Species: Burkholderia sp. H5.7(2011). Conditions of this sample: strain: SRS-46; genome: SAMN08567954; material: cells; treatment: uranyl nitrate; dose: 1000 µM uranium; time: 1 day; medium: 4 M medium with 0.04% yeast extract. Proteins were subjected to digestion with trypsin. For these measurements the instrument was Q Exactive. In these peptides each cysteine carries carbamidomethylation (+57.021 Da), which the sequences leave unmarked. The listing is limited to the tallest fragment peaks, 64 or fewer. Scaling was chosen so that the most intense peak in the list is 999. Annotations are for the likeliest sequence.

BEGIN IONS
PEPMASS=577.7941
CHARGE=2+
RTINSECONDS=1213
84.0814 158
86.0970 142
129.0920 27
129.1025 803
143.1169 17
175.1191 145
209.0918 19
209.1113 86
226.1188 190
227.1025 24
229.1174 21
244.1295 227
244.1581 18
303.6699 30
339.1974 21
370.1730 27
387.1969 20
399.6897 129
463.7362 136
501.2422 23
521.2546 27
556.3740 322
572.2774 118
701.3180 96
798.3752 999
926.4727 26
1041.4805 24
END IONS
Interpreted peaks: y1 = 175.1191, y3 = 387.1969, y4 = 501.2422, y5 = 572.2774, y6 = 701.3180, y7 = 798.3752, y7++ = 399.6897, y8 = 926.4727, y8++ = 463.7362, y9 = 1041.4805, y9++ = 521.2546, b2 = 229.1174, y3-NH3 = 370.1730, b3-H2O = 339.1974, int(PE-H2O) = 209.0918, int(PE) = 227.1025, int(DK) = 244.1295, Imm-K-NH3 = 84.0814, Imm-L/I = 86.0970
Proposed sequence: IDKPEANPDR
ID confidence: 99%
Alternative assignments: -
Modifications: none | Elemental formula: C48H79N15O18 | Calculated mass: 1153.5728 Da | Precursor mass error: +0.8 ppm | Share of listed intensity explained: 61% | Backbone bonds with an ion: 8 of 9 | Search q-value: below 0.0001 | Observed mass: 1153.574 Da